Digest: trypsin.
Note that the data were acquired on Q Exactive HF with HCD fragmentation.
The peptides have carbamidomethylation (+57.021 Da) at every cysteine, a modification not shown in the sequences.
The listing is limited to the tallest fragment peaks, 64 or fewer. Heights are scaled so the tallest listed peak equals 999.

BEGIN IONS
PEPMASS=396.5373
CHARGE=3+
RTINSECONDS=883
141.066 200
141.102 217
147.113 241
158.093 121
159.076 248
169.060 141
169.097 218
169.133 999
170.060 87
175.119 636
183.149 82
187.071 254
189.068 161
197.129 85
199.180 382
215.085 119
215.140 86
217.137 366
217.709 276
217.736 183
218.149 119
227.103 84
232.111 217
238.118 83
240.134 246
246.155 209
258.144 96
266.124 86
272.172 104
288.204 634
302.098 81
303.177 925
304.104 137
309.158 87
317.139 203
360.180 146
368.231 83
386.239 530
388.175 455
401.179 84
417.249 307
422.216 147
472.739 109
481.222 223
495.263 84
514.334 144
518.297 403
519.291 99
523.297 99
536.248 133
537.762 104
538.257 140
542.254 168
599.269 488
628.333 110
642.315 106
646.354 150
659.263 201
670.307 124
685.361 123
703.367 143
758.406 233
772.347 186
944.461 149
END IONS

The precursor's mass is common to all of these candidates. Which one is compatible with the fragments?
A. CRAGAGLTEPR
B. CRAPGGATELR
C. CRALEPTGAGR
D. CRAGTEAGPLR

B, sequence CRAPGGATELR.

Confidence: confident, 99%
Peak labels:
y1-NH3 158.093
b2 2+ 159.076
y1 175.119
y2 288.204
b2 317.139
a3 360.180
b3 388.175
y3 417.249
y4 518.297
b5 542.254
b6 599.269
y6-H2O 628.333
a7 642.315
y6 646.354
b7 670.307
y7-H2O 685.361
y7 703.367